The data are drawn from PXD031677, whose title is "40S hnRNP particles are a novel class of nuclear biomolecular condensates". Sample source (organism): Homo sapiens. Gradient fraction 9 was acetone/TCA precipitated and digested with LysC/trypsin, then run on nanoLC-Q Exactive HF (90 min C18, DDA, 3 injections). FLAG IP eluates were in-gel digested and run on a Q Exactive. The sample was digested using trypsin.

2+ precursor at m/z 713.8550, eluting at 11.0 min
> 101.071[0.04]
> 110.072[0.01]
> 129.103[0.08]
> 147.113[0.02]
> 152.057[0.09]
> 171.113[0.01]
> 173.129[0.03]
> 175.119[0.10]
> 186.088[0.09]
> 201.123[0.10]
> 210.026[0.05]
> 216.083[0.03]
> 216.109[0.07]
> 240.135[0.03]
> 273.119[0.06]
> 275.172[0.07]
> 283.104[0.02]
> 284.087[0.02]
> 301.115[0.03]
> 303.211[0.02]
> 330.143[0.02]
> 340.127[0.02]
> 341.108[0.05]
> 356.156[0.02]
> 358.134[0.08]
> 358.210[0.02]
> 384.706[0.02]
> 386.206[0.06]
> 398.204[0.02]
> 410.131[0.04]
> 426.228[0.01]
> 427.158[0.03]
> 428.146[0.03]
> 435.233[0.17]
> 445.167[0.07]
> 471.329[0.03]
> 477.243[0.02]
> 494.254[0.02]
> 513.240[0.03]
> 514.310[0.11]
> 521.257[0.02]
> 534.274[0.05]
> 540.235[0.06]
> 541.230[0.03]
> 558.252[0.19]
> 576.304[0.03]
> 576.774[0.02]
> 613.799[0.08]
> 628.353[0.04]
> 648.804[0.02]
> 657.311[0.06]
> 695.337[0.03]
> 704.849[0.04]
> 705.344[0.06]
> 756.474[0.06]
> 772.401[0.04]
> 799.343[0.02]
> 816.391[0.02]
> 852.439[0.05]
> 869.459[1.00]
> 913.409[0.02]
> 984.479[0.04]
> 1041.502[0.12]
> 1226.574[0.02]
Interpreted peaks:
y1: 175.119
y2: 303.211
y4: 514.310
y5: 628.353
y7: 772.401
y8: 869.459
y8++: 435.233
y9: 984.479
y10: 1041.502
y10++: 521.257
y12: 1226.574
y12++: 613.799
y13++: 657.311
b2: 201.123
b4: 386.206
b6: 558.252
b9: 799.343
b10: 913.409
y8-NH3: 852.439
y8-H2O++: 426.228
y11-NH3++: 576.774
y13-NH3++: 648.804
b3-H2O: 240.135
b6-H2O: 540.235
b6-NH3: 541.230
a2: 173.129
a4: 358.210
precursor-H2O++: 704.849
precursor-NH3++: 705.344
internal GQ: 186.088
internal SGQ: 273.119
internal QGD: 301.115
internal SGQG: 330.143
internal PGSN: 356.156
internal GQGD: 358.134
immonium Q: 101.071
Proposed peptides:
  LSGQGDPGSNPNKR - 99%
Elemental formula: C57H95N21O22
Calculated monoisotopic mass: 1425.6961 Da
Explained intensity: 74%
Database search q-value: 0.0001
Source protein: Heterogeneous nuclear ribonucleoprotein L (HNRNPL, P14866)
Specificity: one end was not made by the enzyme